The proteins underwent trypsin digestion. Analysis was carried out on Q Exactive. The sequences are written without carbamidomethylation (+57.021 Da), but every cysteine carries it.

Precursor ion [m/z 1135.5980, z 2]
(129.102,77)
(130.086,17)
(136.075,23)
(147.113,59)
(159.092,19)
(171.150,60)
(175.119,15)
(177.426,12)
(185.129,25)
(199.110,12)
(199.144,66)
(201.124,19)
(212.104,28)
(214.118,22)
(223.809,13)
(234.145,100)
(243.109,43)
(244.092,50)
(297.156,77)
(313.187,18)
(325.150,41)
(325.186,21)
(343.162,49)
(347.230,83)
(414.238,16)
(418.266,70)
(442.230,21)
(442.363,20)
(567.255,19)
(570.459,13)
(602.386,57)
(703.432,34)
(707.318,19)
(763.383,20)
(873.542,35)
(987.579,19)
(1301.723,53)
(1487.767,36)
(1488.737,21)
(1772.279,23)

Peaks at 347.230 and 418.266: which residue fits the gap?
A gap of 71.036 fits alanine (A), residue mass 71.037.

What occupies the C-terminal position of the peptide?
K, lysine.

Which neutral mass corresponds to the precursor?
The value is 2269.181 Da, the product of (m/z − 1.00728) and 2.

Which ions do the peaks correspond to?
  147.11 y1
  234.15 y2
  347.23 y3
  418.27 y4
  602.39 y6
  703.43 y7
  873.54 y9
  987.58 y10
  1301.72 y12
  199.14 b2
  442.23 b5
  129.10 y1-H2O
  130.09 y1-NH3
  171.15 a2
  414.24 a5
  185.13 internal AL
  201.12 internal LS
  214.12 internal VN
  243.11 internal NQ
  244.09 internal EGG
  343.16 internal VEGG
  159.09 imm W

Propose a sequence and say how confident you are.
VVEGGVNQGEWQNGLTALALSK
Probability correct: 99%

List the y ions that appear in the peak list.
y1, y2, y3, y4, y6, y7, y9, y10 and y12.

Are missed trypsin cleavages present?
None.

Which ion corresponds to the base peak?
That peak, m/z 234.145, is y2: the last 2 residues (SK), charge 1+.

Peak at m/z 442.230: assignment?
m/z 442.230 corresponds to b5, i.e. the first 5 residues (VVEGG), charge 1+.